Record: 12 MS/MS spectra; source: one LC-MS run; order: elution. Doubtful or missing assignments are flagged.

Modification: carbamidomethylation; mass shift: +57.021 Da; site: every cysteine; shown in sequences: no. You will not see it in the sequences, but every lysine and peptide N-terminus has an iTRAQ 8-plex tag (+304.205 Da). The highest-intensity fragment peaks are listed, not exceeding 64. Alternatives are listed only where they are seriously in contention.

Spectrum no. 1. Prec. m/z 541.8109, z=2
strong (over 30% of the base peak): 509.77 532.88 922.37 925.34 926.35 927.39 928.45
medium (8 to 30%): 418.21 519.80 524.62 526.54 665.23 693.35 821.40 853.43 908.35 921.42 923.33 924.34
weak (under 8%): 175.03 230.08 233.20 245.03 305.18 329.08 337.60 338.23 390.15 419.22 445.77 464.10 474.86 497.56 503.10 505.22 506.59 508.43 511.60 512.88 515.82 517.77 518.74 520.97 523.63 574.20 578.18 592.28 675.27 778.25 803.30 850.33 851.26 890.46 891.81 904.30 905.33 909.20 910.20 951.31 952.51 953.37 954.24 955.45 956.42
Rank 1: LSSTQSR
ID confidence: 85%
Chemical formula: C37[13C]7H79N14[15N]O16; Mass error: +3.5 ppm; Share of listed intensity explained: 25%; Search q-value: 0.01; Residues whose order the peaks leave open: none
Peak identities: {"175.03": "y1", "245.03": "y2-NH3", "390.15": "y3", "418.21": "b1", "419.22": "b1 13C", "505.22": "b2", "532.88": "precursor-H2O²⁺", "574.20": "b3-H2O", "578.18": "y5", "592.28": "b3", "665.23": "y6", "675.27": "b4-H2O", "693.35": "b4", "803.30": "b5-H2O", "821.40": "b5", "890.46": "b6-H2O", "908.35": "b6", "909.20": "b6 13C"}

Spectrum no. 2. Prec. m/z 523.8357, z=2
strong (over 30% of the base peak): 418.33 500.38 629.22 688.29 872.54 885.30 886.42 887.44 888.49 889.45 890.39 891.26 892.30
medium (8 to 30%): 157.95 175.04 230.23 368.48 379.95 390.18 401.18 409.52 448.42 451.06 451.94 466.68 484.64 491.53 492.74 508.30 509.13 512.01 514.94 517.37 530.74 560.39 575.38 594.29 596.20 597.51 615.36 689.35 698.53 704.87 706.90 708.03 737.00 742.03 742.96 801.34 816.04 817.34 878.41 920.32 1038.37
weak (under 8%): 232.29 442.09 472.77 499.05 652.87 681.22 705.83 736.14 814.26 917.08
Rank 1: IVGNIAR
ID confidence: 60%
Peak identities: {"157.95": "y1-NH3", "175.04": "y1", "390.18": "a1", "418.33": "b1", "499.05": "b2-H2O", "514.94": "precursor-H2O²⁺", "517.37": "b2", "629.22": "y6", "688.29": "b4", "689.35": "b4 13C", "801.34": "b5", "872.54": "b6"}

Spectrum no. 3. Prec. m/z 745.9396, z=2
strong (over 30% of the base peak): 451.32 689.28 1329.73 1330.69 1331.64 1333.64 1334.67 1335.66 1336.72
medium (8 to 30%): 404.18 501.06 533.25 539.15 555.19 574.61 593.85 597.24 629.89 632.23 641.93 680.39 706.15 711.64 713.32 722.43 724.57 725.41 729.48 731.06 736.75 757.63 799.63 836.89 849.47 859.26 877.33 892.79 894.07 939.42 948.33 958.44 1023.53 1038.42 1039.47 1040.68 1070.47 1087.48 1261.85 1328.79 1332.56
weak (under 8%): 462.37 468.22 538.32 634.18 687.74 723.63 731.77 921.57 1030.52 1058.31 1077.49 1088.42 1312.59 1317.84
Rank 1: VEVGSYTK
ID confidence: 80%
Peak identities: {"404.18": "b1", "451.32": "y1", "533.25": "b2", "632.23": "b3", "689.28": "b4", "736.75": "precursor-H2O²⁺", "859.26": "y5", "921.57": "b6-H2O", "939.42": "b6", "958.44": "y6", "1070.47": "y7-NH3", "1087.48": "y7", "1088.42": "y7 13C"}

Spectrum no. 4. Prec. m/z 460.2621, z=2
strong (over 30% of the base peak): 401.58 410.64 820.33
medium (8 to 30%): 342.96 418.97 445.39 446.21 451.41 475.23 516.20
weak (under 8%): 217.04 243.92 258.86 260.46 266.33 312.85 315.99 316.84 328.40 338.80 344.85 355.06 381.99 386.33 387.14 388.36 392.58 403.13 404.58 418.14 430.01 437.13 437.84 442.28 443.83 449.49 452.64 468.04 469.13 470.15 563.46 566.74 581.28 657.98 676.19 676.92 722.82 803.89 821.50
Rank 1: no reliable match

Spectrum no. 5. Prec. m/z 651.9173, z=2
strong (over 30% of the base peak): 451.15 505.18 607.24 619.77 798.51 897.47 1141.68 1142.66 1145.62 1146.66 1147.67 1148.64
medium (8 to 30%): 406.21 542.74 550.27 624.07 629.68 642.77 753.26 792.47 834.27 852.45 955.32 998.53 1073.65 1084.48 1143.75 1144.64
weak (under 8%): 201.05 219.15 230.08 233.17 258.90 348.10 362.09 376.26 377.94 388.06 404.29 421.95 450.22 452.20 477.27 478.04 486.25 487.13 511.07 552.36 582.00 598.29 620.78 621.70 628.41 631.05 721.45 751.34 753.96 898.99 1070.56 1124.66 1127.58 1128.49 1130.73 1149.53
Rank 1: no peptide assigned

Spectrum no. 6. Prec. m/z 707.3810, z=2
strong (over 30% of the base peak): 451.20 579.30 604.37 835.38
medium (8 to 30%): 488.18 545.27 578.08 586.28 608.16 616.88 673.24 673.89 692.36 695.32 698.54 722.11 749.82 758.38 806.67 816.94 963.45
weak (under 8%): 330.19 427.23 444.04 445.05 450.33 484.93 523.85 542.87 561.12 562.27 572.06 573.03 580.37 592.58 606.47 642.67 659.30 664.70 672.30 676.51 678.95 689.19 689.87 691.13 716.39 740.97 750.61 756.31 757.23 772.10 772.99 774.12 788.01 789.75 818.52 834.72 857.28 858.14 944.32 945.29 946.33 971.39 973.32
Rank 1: none found

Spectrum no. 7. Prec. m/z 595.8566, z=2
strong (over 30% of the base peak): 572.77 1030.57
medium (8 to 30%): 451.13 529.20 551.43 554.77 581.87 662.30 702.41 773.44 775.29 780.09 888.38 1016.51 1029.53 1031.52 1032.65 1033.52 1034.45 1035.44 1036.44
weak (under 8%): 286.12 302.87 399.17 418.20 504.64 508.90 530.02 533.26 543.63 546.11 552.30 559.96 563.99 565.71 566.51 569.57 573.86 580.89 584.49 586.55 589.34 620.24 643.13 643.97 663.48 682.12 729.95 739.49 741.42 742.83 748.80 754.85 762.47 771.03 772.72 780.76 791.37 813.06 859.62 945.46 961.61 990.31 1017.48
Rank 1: LEDLLQR
ID confidence: 90%
Chemical formula: C45[13C]7H91N14[15N]O16; Mass error: +1.1 ppm; Share of listed intensity explained: 19%; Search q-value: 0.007; Residues whose order the peaks leave open: E2-D3
Peak identities: {"286.12": "y2-NH3", "399.17": "y3-NH3", "418.20": "b1", "529.20": "y4 or b2-H2O", "662.30": "b3", "663.48": "b3 13C", "773.44": "y6", "775.29": "b4", "888.38": "b5", "1016.51": "b6", "1017.48": "b6 13C"}

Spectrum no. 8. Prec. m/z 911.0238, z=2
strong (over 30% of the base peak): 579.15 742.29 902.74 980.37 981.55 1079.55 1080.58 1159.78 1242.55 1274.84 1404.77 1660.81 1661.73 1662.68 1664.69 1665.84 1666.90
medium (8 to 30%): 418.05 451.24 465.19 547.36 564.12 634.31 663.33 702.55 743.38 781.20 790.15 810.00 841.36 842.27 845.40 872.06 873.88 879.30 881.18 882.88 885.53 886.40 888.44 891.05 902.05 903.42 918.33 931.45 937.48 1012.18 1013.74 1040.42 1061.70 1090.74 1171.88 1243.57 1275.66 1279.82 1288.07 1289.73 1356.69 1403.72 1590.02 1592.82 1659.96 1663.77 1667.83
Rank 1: unassigned

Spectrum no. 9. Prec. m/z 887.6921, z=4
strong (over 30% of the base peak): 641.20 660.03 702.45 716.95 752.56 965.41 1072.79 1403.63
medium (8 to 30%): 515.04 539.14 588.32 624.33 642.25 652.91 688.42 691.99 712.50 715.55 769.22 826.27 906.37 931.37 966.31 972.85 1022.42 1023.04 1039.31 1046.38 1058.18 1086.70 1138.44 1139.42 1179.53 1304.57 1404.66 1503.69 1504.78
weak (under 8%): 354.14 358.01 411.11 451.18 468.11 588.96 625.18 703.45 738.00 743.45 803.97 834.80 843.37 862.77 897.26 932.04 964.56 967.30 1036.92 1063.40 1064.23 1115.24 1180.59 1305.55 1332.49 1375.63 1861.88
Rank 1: no reliable match

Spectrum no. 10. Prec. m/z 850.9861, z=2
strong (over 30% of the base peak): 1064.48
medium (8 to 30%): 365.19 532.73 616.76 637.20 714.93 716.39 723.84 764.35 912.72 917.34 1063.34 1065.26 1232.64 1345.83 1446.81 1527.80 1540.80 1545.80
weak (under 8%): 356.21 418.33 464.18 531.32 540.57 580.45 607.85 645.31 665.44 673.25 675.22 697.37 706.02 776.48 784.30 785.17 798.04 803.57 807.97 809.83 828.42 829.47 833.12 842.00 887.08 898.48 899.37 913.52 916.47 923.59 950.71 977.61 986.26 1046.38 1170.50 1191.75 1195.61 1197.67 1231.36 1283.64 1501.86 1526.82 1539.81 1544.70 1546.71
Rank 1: unassigned

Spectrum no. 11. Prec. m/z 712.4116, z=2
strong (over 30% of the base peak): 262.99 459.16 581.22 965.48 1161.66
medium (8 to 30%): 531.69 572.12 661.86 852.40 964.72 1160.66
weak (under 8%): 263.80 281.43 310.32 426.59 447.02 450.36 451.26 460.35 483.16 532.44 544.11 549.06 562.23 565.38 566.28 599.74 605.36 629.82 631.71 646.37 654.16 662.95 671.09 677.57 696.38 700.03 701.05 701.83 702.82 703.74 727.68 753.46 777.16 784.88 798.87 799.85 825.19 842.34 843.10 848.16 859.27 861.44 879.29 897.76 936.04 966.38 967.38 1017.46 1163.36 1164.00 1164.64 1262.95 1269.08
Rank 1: no reliable match

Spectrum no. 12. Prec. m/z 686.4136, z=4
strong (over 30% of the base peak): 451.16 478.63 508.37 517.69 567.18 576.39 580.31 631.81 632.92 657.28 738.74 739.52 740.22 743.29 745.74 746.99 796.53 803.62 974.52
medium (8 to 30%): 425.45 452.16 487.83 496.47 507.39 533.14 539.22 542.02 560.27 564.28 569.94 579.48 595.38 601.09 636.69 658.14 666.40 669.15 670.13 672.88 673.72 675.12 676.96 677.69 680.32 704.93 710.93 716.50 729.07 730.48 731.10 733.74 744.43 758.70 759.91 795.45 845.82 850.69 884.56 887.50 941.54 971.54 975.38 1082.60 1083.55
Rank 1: unassigned

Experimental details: The sample material stems from Saccharomyces cerevisiae. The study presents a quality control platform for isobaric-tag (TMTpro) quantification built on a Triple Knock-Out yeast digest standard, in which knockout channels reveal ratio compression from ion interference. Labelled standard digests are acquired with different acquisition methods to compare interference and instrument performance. The peptides come from proteins digested with trypsin. Method used for fragmentation: CID. Fragment tolerance: 0.5 m/z.